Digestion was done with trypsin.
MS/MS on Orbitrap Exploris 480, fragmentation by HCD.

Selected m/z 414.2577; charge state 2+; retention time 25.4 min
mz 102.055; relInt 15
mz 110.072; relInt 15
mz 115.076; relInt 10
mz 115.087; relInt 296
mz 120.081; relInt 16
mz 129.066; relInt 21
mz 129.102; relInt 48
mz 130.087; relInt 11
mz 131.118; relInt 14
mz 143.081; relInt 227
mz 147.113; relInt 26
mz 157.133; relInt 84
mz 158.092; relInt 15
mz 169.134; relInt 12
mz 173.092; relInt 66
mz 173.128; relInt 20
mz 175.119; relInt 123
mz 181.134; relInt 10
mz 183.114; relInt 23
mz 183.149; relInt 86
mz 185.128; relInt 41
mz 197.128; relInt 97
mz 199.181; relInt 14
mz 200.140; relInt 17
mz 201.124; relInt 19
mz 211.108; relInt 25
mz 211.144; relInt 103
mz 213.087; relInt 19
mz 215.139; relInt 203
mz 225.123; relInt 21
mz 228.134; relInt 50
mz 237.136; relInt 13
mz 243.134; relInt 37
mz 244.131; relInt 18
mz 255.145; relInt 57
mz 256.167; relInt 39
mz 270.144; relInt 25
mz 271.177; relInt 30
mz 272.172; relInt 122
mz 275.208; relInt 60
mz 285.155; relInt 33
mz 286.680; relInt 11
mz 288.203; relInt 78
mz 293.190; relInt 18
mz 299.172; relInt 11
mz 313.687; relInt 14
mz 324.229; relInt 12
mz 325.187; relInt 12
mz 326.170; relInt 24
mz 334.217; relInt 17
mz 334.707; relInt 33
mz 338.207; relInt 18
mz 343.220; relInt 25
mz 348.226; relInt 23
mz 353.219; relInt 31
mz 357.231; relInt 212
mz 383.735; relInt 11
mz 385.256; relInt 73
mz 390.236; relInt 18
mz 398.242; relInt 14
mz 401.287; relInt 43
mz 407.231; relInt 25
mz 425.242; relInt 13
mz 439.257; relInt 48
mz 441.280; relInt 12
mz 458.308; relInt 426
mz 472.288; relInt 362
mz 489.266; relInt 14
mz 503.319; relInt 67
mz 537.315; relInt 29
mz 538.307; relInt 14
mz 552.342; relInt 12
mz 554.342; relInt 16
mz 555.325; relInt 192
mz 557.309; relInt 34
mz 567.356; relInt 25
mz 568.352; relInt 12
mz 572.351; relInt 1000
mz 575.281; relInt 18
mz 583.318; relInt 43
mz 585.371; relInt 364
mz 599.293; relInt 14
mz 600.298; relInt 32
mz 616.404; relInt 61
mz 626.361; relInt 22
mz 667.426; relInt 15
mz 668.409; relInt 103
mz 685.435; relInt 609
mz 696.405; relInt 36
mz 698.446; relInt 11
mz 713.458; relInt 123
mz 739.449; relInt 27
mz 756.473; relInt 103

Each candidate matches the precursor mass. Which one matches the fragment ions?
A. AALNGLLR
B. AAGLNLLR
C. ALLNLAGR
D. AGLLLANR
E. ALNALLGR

A
Looking at matched b and y ions, we get 11 for A, 7 for B, 3 for C, 3 for D and 5 for E.

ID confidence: near certain, 99%
Labelled peaks: 115.087 = a2 | 143.081 = b2 | 157.133 = internal-AL-CO | 158.092 = y1-NH3 | 175.119 = y1 | 185.128 = internal-AL | 200.140 = internal-LN-CO | 228.134 = internal-LN | 256.167 = b3 | 271.177 = y2-NH3 | 285.155 = internal-LNG | 286.680 = y5^2+ | 288.203 = y2 | 299.172 = internal-ALN | 334.707 = y6-NH3^2+ | 343.220 = y6^2+ | 398.242 = internal-LNGL | 401.287 = y3 | 441.280 = y4-NH3 | 458.308 = y4 | 555.325 = y5-NH3 | 572.351 = y5 | 668.409 = y6-NH3 | 685.435 = y6 | 739.449 = y7-NH3 | 756.473 = y7